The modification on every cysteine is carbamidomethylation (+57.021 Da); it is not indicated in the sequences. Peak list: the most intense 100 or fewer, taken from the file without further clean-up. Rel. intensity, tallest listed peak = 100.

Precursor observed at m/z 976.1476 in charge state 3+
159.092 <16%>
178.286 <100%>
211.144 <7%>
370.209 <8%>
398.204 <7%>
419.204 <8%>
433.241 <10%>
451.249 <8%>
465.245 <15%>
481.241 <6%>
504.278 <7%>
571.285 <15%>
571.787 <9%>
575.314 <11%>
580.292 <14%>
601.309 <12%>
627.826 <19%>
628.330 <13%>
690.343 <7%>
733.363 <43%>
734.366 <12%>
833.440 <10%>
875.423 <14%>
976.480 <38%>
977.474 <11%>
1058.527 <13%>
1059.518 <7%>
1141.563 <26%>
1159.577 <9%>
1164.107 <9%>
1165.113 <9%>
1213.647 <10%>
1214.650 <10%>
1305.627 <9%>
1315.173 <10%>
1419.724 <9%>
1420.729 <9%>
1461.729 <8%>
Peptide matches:
1) (pyro)-QVHASINPVETLFVVDAM(ox)TGQDAANTAK (0.90)
Theoretical neutral mass: 2925.4178 Da
Matched intensity: 49%
Backbone bonds with an ion: 11 of 27
Protein match: Signal recognition particle protein (ffh, P0AGD9)
Protein positions: 207-234
Taxon: Escherichia coli
Residues whose order the peaks leave open: Q1-A4, S5-N7, P8-V9, L12-F13, V14-T19, G20-Q21, N25-K28
Fragment ions:
ion	m/z
b7	733.363
b11-H2O	1141.563
b12-H2O++	627.826
b11-H2O++	571.285
b9++	465.245
y9	875.423
b11++	580.292
b10	1058.527
b12-H2O++ iso1	628.330
b6-H2O	601.309
b7 iso1	734.366
y6	575.314
y4	433.241
b11	1159.577
b11-H2O++ iso1	571.787
b13	1419.724
b13 iso1	1420.729
b4	419.204
y7	690.343
y5	504.278

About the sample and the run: Organism of origin: Escherichia coli. Sample conditions: run type: fraction series; strain: K12; material: affinity pull-down eluate from cell lysate; genotype: SPA-tagged nusG; treatment: anti-FLAG pull-down, bait NusG; extract: sulfo-SDA crosslinked tryptic peptides, peptide size exclusion fraction; fraction: SEC fraction 06. The peptides result from digestion with trypsin. Measured on Orbitrap Fusion Lumos.